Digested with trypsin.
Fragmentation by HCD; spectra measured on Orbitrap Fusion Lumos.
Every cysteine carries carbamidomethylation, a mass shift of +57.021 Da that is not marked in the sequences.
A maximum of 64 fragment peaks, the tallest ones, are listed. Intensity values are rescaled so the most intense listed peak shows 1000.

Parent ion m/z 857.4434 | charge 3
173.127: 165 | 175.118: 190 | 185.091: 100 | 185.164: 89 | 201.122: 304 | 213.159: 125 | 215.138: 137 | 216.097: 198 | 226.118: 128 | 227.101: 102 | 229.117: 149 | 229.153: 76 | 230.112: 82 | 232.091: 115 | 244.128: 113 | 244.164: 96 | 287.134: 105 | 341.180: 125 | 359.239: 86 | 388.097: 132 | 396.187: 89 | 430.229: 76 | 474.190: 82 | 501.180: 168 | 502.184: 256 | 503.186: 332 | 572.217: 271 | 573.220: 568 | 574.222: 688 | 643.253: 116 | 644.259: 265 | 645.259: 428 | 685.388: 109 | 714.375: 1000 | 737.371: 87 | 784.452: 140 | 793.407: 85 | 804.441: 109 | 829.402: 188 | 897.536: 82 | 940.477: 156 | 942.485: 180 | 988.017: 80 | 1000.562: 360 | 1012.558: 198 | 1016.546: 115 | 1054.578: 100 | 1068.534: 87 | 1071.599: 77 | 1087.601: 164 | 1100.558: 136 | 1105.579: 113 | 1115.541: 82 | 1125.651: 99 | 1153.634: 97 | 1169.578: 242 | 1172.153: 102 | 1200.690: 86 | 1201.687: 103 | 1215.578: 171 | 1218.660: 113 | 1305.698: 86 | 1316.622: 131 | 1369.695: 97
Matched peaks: 175.118 [y1], 216.097 [b2], 359.239 [y3], 685.388 [b6], 714.375 [y6], 784.452 [b7], 829.402 [y7], 897.536 [b8], 942.485 [y8], 1012.558 [b9], 1100.558 [y10], 1125.651 [b10], 1215.578 [y11], 1316.622 [y12]
Best candidate: TNLDKLVIDLETN[+0.9840]GTLDPEEAIR [almost certain, 99%]
Theoretical neutral mass: 2569.3123 Da; Error: -1.5 ppm; Explained intensity: 27%; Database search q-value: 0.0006; Precursor neutral mass: 2569.308 Da